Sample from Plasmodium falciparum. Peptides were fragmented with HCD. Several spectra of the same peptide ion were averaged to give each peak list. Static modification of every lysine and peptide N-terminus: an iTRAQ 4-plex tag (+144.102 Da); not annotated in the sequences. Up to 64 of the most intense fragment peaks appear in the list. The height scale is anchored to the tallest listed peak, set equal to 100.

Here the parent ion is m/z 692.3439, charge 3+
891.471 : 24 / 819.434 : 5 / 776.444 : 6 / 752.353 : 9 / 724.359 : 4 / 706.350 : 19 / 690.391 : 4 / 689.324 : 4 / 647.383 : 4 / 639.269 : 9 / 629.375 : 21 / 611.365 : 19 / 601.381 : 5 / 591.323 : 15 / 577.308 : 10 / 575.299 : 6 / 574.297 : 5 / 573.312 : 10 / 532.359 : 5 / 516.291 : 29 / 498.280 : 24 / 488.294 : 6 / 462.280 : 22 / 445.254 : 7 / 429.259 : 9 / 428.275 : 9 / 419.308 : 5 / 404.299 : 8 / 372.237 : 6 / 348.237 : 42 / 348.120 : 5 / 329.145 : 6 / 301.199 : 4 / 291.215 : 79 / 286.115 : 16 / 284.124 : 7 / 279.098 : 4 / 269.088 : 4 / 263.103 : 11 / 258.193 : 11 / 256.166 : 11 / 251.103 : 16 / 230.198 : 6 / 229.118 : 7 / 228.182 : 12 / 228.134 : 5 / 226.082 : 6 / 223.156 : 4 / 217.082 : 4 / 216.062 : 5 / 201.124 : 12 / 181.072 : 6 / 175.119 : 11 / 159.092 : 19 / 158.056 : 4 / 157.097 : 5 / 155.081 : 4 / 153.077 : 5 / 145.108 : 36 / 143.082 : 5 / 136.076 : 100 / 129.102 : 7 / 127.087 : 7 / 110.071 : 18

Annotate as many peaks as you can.
136.076: imm Y | 145.108: whole tag | 201.124: internal SL | 229.118: internal DL | 230.198: a1 | 251.103: internal YS | 258.193: b1 | 263.103: internal FD | 279.098: internal DY | 291.215: y1 | 348.237: y2 | 372.237: b2 | 429.259: b3 | 445.254: y3-NH3 | 462.280: y3 | 488.294: a4 | 498.280: b4-H2O | 516.291: b4 | 573.312: y4-H2O | 574.297: y4-NH3 | 591.323: y4 | 601.381: a5 | 611.365: b5-H2O | 629.375: b5 | 689.324: y5-NH3 | 706.350: y5 | 776.444: b6 | 819.434: y6 | 891.471: b7

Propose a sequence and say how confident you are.
INGSLFDYSDLDENGK (confidence 0.99)

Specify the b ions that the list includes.
b1, b2, b3, b4, b5, b6 and b7.

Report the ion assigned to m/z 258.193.
m/z 258.193 corresponds to b1, i.e. the first residue (I), charge 1+.

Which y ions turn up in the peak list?
y1, y2, y3, y4, y5 and y6.

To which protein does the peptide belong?
Niemann-Pick type C1-related protein (NCR1, Q8I266), residues 164 to 179.